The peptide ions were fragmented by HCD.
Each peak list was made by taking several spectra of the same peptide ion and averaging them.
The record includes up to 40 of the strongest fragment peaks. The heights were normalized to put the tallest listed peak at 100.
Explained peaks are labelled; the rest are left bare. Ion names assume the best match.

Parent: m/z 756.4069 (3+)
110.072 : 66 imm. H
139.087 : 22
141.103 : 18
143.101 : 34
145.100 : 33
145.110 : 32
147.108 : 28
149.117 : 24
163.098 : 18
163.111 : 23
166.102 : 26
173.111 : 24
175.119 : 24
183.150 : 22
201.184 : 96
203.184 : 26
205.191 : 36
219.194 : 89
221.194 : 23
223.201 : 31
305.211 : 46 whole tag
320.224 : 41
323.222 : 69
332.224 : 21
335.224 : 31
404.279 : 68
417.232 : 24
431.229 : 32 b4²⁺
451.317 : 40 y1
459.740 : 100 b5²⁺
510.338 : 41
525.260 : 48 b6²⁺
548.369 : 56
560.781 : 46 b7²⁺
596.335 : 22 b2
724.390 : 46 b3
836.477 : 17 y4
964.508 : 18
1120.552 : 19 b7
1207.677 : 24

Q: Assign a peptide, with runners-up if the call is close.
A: [iTRAQ8plex]-YQQHGMAPLTQEQK[iTRAQ8plex], 0.99

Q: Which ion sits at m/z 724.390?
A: Ion b3 is the peak at m/z 724.390: the first 3 residues (YQQ), charge 1+.